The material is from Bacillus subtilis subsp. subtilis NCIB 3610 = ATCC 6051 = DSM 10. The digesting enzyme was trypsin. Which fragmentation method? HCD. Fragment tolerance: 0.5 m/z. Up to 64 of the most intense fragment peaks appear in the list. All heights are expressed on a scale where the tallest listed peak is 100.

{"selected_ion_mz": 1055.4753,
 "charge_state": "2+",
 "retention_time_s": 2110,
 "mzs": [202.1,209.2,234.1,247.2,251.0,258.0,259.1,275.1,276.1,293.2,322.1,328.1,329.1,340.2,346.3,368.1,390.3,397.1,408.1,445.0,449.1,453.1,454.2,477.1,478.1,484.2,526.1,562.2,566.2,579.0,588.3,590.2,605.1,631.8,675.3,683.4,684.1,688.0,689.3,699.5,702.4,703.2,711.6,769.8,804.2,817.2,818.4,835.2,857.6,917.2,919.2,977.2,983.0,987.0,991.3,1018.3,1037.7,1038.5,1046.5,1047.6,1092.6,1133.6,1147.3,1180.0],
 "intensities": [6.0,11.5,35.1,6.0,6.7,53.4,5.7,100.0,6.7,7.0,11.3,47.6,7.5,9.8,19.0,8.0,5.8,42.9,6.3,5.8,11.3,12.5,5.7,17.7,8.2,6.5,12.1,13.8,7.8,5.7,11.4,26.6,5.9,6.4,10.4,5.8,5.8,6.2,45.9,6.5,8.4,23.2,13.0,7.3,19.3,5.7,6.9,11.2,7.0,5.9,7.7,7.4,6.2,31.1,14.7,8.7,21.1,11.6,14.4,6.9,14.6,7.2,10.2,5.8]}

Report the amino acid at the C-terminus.
K (lysine).

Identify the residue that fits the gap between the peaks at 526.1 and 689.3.
The residue mass of tyrosine (Y) is 163.1, which matches the gap of 163.2.

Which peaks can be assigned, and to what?
234.1 -> y2 +SK | 397.1 -> y3 +Y | 526.1 -> y4 +E | 689.3 -> y5 +Y | 804.2 -> y6 +D | 1018.3 -> y8 +TL | 987.0 -> y16++ | 275.1 -> b2 +HH | 346.3 -> b3 +A | 477.1 -> b4 +M | 590.2 -> b5 +L | 703.2 -> b6 +L | 977.2 -> b8 +NC(cam) | 328.1 -> b3-H2O | 247.2 -> a2 | 449.1 -> a4 | 562.2 -> a5 | 675.3 -> a6 | 1046.5 -> precursor-H2O++

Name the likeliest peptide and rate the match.
HHAMLLNC(cam)DTLDYEYSK (prob. 99%)

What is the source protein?
Galactokinase (galK, P39574), residues 184 to 200.

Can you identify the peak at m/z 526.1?
The peak at m/z 526.1 is the ion y4, which here means the last 4 residues (EYSK), charge 1+.

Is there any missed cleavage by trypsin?
Missed cleavages: none.